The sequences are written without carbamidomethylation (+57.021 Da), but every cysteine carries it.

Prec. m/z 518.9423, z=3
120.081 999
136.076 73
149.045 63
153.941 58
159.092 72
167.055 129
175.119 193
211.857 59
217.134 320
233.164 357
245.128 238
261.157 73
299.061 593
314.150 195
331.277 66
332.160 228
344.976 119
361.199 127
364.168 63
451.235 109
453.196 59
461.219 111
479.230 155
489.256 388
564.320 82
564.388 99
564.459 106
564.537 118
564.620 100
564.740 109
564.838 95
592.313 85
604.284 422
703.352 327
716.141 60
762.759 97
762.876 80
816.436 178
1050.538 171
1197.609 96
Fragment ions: 175.119 -> y(1) +R | 361.199 -> y(2) +W | 489.256 -> y(3) +Q | 604.284 -> y(4) +D | 703.352 -> y(5) +V | 816.436 -> y(6) +L | 1050.538 -> y(8) +SF | 1197.609 -> y(9) +F | 261.157 -> b(2) +FI | 592.313 -> b(5) +PFS | 233.164 -> a(2) | 564.320 -> a(5) | 217.134 -> int. PF-CO | 245.128 -> int. PF | 314.150 -> int. PFS-H2O | 332.160 -> int. PFS | 479.230 -> int. PFSF | 120.081 -> F immonium | 159.092 -> W immonium
Peptide: FIPFSFLVDQWR [99%]
Theoretical neutral mass: 1553.8031 Da; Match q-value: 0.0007; Order not fixed by the main ion series: F1-I2

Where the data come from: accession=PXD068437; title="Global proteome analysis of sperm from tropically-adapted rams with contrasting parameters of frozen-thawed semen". Sample species: Ovis aries. Experimental condition: strain: hair sheep. Proteins were proteolysed with trypsin. Spectra from Q Exactive Plus.